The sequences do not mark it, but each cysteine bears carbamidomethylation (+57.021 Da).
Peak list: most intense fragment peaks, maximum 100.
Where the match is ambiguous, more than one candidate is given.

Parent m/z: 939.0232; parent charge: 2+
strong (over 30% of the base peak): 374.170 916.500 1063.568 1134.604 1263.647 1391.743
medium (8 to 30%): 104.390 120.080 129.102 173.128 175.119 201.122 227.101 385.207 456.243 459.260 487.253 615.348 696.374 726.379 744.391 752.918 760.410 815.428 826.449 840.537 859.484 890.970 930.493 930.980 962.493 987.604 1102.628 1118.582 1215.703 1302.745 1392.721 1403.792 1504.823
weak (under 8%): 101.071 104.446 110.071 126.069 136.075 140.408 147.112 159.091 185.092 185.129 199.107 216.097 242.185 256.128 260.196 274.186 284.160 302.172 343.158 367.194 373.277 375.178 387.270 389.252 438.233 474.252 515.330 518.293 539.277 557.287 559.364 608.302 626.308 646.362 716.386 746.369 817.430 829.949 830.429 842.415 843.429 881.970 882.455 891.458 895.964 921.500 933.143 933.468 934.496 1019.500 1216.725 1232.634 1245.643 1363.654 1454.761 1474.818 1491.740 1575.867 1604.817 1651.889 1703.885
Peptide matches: {"SITTATSLDFPALWLLK": "99%"}
PTMs: none
Elemental formula: C89H141N19O25
Calculated monoisotopic mass: 1876.0346 Da
Precursor error: -1.5 ppm
Bonds covered: 13 of 16
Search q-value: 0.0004
Termini: one end was not made by the enzyme
Order taken from the database: S1-I2, P11-L13
Matched peaks: 147.112 -> y1 +K | 260.196 -> y2 +L | 373.277 -> y3 +L | 559.364 -> y4 +W | 840.537 -> y7 +PAL | 987.604 -> y8 +F | 1102.628 -> y9 +D | 1215.703 -> y10 +L | 1302.745 -> y11 +S | 1403.792 -> y12 +T | 1474.818 -> y13 +A | 1575.867 -> y14 +T | 201.122 -> b2 +SI | 302.172 -> b3 +T | 474.252 -> b5 +TA | 129.102 -> y1-H2O | 242.185 -> y2-H2O | 829.949 -> y15-H2O++ | 284.160 -> b3-H2O | 385.207 -> b4-H2O | 456.243 -> b5-H2O | 557.287 -> b6-H2O | 1019.500 -> b10-H2O | 173.128 -> a2 | 930.493 -> p-NH3++ | 120.080 -> imm(F) | 159.091 -> imm(W)

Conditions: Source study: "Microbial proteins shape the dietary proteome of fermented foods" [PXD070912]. Sample details: material: tempeh; extract: SDS lysate, S-Trap tryptic peptides. The enzyme used for digestion was trypsin. The mass spectrometer used was Orbitrap Exploris 480, with HCD as the fragmentation method.